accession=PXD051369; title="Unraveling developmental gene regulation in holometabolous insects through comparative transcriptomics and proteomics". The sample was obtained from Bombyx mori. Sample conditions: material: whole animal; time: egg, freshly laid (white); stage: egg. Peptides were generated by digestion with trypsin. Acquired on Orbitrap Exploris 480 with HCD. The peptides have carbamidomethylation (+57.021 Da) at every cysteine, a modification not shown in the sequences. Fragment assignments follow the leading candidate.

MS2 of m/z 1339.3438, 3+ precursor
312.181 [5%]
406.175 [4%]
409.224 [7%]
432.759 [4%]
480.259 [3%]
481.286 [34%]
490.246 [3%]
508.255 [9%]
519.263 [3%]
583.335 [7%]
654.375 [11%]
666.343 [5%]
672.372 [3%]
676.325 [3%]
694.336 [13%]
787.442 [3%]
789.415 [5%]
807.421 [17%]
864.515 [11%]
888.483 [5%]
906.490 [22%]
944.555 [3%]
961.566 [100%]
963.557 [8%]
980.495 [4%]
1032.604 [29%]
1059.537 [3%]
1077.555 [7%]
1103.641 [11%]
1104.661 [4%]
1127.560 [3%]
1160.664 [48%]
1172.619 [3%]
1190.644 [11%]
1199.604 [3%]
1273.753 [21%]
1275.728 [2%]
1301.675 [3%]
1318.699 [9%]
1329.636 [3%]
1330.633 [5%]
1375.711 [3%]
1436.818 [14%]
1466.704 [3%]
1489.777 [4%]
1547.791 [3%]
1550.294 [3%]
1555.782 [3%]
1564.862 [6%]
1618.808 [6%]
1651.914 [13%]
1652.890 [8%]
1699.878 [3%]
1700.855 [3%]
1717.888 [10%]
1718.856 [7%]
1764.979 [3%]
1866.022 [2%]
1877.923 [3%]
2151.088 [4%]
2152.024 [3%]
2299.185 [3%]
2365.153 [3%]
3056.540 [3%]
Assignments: y2 +HR = 312.181, y5 +TGL = 583.335, y6 +A = 654.375, y8 +PI = 864.515, y8++ = 432.759, y9 +P = 961.566, y9++ = 481.286, y10 +A = 1032.604, y11 +A = 1103.641, y12 +G = 1160.664, y13 +L = 1273.753, y14 +Y = 1436.818, y15 +Q = 1564.862, y16 +S = 1651.914, y17 +L = 1764.979, y18 +T = 1866.022, y22 = 2299.185, y30++ = 1555.782, b4 = 508.255, b5 +W = 694.336, b6 +L = 807.421, b7 +V = 906.490, b9 +GN = 1077.555, b10 +I = 1190.644, b11 +Q = 1318.699, b12 +G = 1375.711, b13 +N = 1489.777, b14 +E = 1618.808, b15 +V = 1717.888, b16 +C = 1877.923, b21 = 2365.153, b4-H2O = 490.246, b5-H2O = 676.325, b6-H2O = 789.415, b7-H2O = 888.483, b9-H2O = 1059.537, b10-H2O = 1172.619, b11-NH3 = 1301.675, b15-H2O = 1699.878, b15-NH3 = 1700.855, a4 = 480.259, a5 = 666.343, int TGLH = 409.224
Candidate: ELQHWLVGNIQGNEVCSGETLSQYLGAAPPIATGLHR (0.99)
Molecular formula: C176H275N51O55S
Calculated monoisotopic mass: 4015.0010 Da
Precursor mass error: +2.1 ppm
Bond coverage: 26 of 36
Protein match: OV-16 antigen (A0A8R2AGK3)
Location: 108-144
Species: Bombyx mori
Observed mass: 4015.010 Da
Order not shown by the fragments: E1-H4, G8-N9, S17-E19, P30-I31, T33-L35, H36-R37